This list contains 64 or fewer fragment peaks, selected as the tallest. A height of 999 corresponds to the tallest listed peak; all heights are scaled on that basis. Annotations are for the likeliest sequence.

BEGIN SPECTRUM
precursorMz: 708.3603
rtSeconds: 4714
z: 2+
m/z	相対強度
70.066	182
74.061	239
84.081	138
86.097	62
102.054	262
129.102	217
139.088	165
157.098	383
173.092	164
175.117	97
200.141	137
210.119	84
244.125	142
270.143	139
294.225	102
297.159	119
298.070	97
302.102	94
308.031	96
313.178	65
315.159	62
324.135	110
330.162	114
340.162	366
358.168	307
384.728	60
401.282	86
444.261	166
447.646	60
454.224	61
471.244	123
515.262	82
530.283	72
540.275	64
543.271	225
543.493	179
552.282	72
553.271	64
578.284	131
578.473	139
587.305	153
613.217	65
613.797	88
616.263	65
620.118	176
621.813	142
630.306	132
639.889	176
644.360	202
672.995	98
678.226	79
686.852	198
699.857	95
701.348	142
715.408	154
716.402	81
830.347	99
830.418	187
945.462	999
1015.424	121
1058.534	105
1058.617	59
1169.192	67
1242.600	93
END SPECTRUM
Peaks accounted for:
- 175.117: y1 +R
- 401.282: y3 +II
- 644.360: y5 +NE
- 715.408: y6 +A
- 830.418: y7 +D
- 945.462: y8 +D
- 1058.534: y9 +L
- 630.306: y11++ +SN
- 157.098: b1 +(+43.01)-L
- 244.125: b2 +S
- 358.168: b3 +N
- 471.244: b4 +L
- 1015.424: b9
- 578.284: y10-NH3++
- 1242.600: y11-NH3
- 340.162: b3-H2O
- 454.224: b4-NH3
- 129.102: a1
- 699.857: p-NH3++
- 86.097: imm(L/I)
- 102.054: imm(E)
Top hit: (+43.01)-LSNLDDANEIIR, 0.85
Modified residues: carbamylation on the N-terminus | Molecular formula: C58H98N18O23 | Theoretical neutral mass: 1414.7052 Da | Backbone bonds with an ion: 9 of 11 | Organism: Haloferax mediterranei | Precursor neutral mass: 1414.706 Da

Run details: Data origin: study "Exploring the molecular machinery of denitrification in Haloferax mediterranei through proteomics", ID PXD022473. This one is from Haloferax mediterranei ATCC 33500. Sample conditions: strain: R-4 (ATCC 33500); material: membrane fraction (detergent micelles); genotype: wild type; treatment: anaerobic with 50 mM nitrate (denitrifying); time: 6 days anaerobic incubation; medium: 20% salt water with 0.5% yeast extract; extract: Triton X-100 solubilised membrane proteins; method: reversed-phase peptide LC, positive ESI QTOF, Auto MS/MS. Proteins were proteolysed with trypsin. Acquired with CID fragmentation.